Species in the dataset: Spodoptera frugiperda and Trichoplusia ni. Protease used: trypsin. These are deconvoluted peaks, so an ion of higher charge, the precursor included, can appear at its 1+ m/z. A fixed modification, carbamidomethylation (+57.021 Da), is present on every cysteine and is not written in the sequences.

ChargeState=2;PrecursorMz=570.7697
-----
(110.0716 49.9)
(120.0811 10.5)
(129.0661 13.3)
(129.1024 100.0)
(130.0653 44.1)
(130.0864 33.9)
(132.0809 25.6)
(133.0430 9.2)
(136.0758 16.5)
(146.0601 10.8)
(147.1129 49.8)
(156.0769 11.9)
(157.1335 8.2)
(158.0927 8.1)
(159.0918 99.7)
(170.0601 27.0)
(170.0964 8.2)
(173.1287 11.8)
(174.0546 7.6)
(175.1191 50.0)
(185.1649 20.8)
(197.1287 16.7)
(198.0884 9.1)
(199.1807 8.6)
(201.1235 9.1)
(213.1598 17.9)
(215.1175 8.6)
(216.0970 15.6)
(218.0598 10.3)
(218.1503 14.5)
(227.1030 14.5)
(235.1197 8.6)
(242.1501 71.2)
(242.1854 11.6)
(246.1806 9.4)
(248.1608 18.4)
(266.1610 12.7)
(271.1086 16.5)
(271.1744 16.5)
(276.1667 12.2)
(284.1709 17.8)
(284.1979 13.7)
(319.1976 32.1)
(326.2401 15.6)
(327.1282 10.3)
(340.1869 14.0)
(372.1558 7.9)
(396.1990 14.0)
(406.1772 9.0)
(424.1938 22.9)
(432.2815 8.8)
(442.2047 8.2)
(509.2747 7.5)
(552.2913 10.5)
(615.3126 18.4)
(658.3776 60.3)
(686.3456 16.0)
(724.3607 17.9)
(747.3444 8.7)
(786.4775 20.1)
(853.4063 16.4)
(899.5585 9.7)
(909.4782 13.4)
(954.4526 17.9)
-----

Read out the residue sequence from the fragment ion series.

The precursor at m/z 570.7697, charge 2+, has a neutral mass of 1139.525 Da.

Start at 19.018 (water plus a proton) and follow the y series from the C-terminus:
y1 147.1129: +128.0951 = K
y2 248.1608: +101.0479 = T
y3 319.1976: +71.0368 = A
y4 509.2747: +190.0771 = W(+3.99)
y6 724.3607: +215.0860 = a gap that may be N + T, or Q + S (this step gives no order)
y7 853.4063: +129.0456 = E
y8 954.4526: +101.0463 = T
Interval from the last y ion to the full peptide (MH+): 186.08 = W

These steps get as far as WTE[215.0860]W[Trp->Kynurenin]ATK, leaving the gaps open.

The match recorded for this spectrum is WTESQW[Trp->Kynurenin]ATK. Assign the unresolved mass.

The gap of 215.0860 is SQ, calculated 215.091.
Calculated mass 1139.525 Da; observed 1139.525 Da.

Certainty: highly likely
Peaks accounted for:
y1-H2O+: 129.1024
W immonium: 159.0918
y1+: 147.1129
y1-NH3+: 130.0864
y3+: 319.1976
y2+: 248.1608
y6+: 724.3607
y8+: 954.4526
y7+: 853.4063
y4+: 509.2747